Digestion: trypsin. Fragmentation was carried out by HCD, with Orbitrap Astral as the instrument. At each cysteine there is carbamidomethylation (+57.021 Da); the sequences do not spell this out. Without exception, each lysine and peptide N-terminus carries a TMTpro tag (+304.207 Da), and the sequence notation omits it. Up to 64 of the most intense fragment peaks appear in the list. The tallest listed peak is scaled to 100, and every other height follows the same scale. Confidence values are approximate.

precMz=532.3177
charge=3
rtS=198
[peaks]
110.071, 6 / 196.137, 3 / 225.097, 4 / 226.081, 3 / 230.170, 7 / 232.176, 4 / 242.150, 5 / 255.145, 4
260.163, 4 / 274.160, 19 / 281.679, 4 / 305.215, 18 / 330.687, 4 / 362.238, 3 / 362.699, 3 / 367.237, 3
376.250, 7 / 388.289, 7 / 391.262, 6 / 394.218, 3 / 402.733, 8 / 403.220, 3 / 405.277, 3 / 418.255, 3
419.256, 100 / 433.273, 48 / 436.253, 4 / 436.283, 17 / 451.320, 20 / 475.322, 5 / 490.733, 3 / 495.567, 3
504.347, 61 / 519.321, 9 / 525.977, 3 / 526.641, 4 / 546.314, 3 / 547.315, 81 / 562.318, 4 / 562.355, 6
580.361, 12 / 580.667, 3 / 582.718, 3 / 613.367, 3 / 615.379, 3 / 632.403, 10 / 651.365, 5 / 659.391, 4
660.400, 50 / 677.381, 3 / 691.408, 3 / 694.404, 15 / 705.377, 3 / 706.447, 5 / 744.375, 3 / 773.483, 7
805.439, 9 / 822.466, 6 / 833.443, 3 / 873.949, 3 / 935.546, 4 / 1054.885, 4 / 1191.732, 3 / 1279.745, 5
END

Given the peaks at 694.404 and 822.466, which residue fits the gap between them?
Difference 128.062, in line with glutamine (Q) (residue mass 128.059).

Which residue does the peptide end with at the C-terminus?
K, lysine.

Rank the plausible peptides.
NQILQNEK
Confidence: firm, 99%

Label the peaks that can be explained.
ion	m/z
y1	451.320
y2	580.361
y3	694.404
y4	822.466
y5	935.546
b1	419.256
b2	547.315
b3	660.400
b4	773.483
y2-H2O	562.355
y2-H2O²⁺	281.679
y3-NH3	677.381
y4-NH3	805.439
y4-H2O²⁺	402.733
y4-NH3²⁺	403.220
a1	391.262
a2	519.321
a3	632.403
precursor-NH3³⁺	526.641
internal QI	242.150
intact tag	305.215